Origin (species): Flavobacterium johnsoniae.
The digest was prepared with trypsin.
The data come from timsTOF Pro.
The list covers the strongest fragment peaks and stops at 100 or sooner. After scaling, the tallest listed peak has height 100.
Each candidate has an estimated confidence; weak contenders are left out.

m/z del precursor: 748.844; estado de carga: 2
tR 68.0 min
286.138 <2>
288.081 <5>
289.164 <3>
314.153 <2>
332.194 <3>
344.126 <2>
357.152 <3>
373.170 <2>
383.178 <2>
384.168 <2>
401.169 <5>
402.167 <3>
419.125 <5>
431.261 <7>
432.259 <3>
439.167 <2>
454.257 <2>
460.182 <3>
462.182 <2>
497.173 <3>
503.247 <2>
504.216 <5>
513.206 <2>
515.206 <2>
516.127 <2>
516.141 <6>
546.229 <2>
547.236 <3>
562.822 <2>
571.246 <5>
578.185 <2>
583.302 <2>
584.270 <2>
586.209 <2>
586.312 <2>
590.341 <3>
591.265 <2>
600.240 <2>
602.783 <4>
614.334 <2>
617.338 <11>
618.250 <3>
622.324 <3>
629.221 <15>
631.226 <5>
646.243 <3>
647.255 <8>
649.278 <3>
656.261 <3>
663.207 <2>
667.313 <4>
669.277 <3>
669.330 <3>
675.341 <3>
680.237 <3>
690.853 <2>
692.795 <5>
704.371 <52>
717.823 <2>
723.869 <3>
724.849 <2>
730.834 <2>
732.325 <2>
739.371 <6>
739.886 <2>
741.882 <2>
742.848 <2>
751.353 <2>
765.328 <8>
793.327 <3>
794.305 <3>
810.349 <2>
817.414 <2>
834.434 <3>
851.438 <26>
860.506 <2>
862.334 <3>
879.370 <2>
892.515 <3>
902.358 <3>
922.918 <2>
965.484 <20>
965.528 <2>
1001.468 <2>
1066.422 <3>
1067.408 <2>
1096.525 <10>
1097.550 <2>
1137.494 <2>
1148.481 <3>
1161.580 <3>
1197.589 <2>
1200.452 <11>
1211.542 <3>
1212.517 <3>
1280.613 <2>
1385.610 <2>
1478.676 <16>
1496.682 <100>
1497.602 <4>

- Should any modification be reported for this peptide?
  Modifications to report: none.

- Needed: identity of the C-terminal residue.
  Lysine, K.

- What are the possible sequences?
  IGDDMNFSWVNAK
How sure: 0.99

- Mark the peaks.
  y3 (332.19) | y4 (431.26) | y5 (617.34) | y6 (704.37) | y7 (851.44) | y8 (965.48) | y9 (1096.53) | y10 (1211.54) | b3 (286.14) | b4 (401.17) | b6 (646.24) | b7 (793.33) | b9 (1066.42) | b6-NH3 (629.22) | b8-H2O (862.33) | b10-NH3 (1148.48) | a4 (373.17) | a6 (618.25) | precursor (1496.68) | internal-GDD (288.08) | internal-GDDM (419.13)

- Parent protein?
  Hypothetical lipoprotein (Fjoh_5000, A5F9X2), residues 124 to 136.

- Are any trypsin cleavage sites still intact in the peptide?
  There are none.

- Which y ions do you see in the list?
  y3, y4, y5, y6, y7, y8, y9 and y10.